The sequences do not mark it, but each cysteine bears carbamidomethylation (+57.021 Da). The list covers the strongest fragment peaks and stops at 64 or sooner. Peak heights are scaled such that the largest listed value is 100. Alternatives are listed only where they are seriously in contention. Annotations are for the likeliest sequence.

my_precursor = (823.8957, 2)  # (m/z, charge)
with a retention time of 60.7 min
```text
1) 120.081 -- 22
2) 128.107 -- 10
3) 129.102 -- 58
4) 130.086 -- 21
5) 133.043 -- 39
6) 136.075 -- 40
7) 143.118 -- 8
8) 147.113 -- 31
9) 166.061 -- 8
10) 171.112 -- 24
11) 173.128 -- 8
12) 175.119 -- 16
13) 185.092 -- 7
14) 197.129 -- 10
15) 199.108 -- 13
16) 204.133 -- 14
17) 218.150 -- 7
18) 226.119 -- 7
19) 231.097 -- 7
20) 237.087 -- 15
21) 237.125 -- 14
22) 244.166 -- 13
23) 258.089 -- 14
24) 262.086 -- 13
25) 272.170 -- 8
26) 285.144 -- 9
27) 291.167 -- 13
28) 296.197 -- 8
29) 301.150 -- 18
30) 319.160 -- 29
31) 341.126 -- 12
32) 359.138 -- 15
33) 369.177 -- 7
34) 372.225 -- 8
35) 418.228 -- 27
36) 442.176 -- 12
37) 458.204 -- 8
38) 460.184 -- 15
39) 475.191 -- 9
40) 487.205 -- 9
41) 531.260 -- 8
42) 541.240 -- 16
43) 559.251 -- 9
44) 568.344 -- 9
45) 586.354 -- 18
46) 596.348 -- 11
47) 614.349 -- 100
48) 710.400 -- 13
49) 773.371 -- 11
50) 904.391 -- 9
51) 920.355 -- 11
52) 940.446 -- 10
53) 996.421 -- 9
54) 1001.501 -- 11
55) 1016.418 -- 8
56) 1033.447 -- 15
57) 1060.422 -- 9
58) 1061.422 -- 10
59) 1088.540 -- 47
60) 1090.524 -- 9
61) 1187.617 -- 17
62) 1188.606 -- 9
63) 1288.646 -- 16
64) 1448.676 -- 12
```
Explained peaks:
* 129.10 = y1-H2O
* 130.09 = y1-NH3
* 133.04 = imm. C(cam)
* 147.11 = y1
* 171.11 = a2
* 197.13 = internal-PV
* 199.11 = b2
* 204.13 = y2
* 258.09 = internal-PC
* 262.09 = internal-CT
* 296.20 = internal-PVV
* 301.15 = y3-H2O
* 319.16 = y3
* 341.13 = b3-H2O
* 359.14 = b3
* 418.23 = y4
* 442.18 = b4-H2O
* 458.20 = internal-PCTV
* 460.18 = b4
* 531.26 = a5
* 541.24 = b5-H2O
* 559.25 = b5
* 596.35 = y6-H2O
* 614.35 = y6
* 710.40 = y7-NH3
* 773.37 = y14++
* 920.36 = b8
* 1001.50 = y9
* 1016.42 = b9-NH3
* 1033.45 = b9
* 1088.54 = y10
* 1187.62 = y11
* 1288.65 = y12
* 1448.68 = y13
Interpretation: TPCTVSCNIPVVS[Formyl]GK - 90%
Theoretical neutral mass: 1645.7804 Da; Precursor mass error: -2.1 ppm; Matched intensity: 67%; Bond coverage: 12 of 14; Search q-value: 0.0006; Precursor neutral mass: 1645.777 Da

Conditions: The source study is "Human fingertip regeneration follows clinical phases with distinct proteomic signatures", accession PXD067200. The sample comes from Homo sapiens. The sample: material: wound fluid; clinical group: fingertip amputation wound; treatment: silicone finger cap. Protease used: trypsin. Acquired on Q Exactive HF.